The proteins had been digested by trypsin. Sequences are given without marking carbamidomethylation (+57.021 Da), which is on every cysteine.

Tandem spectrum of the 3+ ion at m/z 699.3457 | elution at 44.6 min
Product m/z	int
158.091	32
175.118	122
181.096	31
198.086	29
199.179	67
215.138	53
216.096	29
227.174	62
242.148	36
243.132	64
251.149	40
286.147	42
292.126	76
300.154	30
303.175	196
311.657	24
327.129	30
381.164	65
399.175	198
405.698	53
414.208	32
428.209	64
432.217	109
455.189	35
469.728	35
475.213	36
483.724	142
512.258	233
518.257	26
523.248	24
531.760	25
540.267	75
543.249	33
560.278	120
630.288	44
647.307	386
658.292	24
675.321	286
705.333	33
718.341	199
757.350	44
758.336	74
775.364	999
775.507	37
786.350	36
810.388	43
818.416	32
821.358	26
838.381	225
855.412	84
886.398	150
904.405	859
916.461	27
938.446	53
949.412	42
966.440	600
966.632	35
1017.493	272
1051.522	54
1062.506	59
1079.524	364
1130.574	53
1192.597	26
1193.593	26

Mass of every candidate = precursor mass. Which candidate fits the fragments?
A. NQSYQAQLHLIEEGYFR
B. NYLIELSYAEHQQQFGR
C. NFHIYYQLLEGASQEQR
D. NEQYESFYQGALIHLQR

Answer: C
In terms of matched b and y ions, the counts are 2 for A, 1 for B, 19 for C and 2 for D.

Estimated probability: 99%
Labelled peaks:
158.091 y_1-NH3
175.118 y_1
198.086 internal SQ-H2O
199.179 internal LL-CO
215.138 internal LE-CO
216.096 internal SQ
227.174 internal LL
242.148 internal QL
243.132 internal LE
251.149 internal HI
286.147 y_2-NH3
292.126 internal YQ
300.154 internal LEG
303.175 y_2
327.129 internal YY
381.164 b_3-H2O
399.175 b_3
414.208 y_3-H2O
432.217 y_3
455.189 internal YYQ
475.213 b_7-NH3++
483.724 b_7++
512.258 b_4
540.267 b_8++
543.249 y_4-NH3
560.278 y_4
647.307 y_5
658.292 b_5-NH3
675.321 b_5
718.341 y_6
757.350 y_7-H2O
758.336 y_7-NH3
775.364 y_7
810.388 a_6
821.358 b_6-NH3
838.381 b_6
886.398 y_8-H2O
904.405 y_8
938.446 a_7
949.412 b_7-NH3
966.440 b_7
1017.493 y_9
1062.506 b_8-NH3
1079.524 b_8
1130.574 y_10
1192.597 b_9
1193.593 b_9 M+1